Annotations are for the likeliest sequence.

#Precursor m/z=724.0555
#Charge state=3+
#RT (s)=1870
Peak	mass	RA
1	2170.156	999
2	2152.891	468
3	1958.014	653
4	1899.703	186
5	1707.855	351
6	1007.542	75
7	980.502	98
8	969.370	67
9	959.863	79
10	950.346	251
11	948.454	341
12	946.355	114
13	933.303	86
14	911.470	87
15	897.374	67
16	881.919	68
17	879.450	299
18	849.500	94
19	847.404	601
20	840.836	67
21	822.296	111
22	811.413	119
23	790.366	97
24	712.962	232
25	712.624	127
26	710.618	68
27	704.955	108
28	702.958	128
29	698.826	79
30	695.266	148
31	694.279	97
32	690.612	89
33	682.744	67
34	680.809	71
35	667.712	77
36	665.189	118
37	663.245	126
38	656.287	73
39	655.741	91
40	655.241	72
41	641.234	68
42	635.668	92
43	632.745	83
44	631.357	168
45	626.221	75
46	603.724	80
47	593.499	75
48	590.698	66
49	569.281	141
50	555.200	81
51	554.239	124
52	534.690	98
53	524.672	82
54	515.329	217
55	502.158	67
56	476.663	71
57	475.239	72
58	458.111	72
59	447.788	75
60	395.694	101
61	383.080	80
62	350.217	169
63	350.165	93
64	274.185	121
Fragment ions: 879.450 -> y8 | 1007.542 -> y9 | 1707.855 -> y17 | 1958.014 -> y19 | 350.217 -> b3 | 911.470 -> b18++
Possible sequences:
  LVHISAAGVEADKPTAFNTTK 90%
Elemental formula: C96H156N26O31
Calculated monoisotopic mass: 2169.1430 Da
Intensity explained: 17%
Backbone bonds with an ion: 6 of 20
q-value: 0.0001
Source protein: NADH-ubiquinone oxidoreductase (CCNA_02993, A0A0H3CBZ3)
Observed mass: 2169.145 Da
Order not fixed by the main ion series: L1-V2, S5-D12, P14-N18, T19-K21

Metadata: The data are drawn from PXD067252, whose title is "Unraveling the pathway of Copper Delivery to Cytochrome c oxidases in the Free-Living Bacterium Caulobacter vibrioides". This one is from Caulobacter vibrioides NA1000. Conditions of this sample: strain: NA1000; material: whole cells. Digestion: trypsin. Mass spectrometer used: timsTOF Pro.